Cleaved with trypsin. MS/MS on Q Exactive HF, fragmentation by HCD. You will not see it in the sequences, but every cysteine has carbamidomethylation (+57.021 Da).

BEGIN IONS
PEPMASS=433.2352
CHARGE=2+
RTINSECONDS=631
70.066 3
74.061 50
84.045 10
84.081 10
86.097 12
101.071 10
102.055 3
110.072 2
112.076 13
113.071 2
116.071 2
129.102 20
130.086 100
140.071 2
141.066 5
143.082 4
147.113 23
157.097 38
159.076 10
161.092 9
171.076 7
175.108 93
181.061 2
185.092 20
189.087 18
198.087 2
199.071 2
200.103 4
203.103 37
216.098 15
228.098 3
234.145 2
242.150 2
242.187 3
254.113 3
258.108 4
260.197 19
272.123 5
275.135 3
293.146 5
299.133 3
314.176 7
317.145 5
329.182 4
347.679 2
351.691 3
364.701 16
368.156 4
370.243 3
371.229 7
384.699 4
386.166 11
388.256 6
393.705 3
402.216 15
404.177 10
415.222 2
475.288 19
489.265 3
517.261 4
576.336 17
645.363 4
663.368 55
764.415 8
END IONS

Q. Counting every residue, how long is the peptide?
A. Length: 8 residues.

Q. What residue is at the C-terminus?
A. Lysine, i.e. K.

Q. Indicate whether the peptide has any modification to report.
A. No modification to report.

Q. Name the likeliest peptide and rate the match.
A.
1. TTSTSQLK (99%)

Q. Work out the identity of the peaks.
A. 130.086 is y(1)-NH3, 175.108 is a(2), 663.368 is y(6), 74.061 is a(1), 203.103 is b(2), 147.113 is y(1), 129.102 is y(1)-H2O, 185.092 is b(2)-H2O, 475.288 is y(4), 260.197 is y(2), 189.087 is internal-TS, 576.336 is y(5), 216.098 is internal-SQ, 86.097 is imm(L/I), 404.177 is internal-STSQ, 84.081 is imm(K-NH3), 84.045 is imm(Q-NH3), 101.071 is imm(Q), 161.092 is internal-TS-CO, 764.415 is y(7), 371.229 is y(3)-NH3, 171.076 is internal-TS-H2O, 388.256 is y(3), 272.123 is b(3)-H2O, 317.145 is internal-TSQ, 329.182 is internal-SQL, 645.363 is y(6)-H2O, 242.187 is y(2)-H2O, 370.243 is y(3)-H2O, 299.133 is internal-TSQ-H2O, 198.087 is internal-SQ-H2O, 242.150 is internal-QL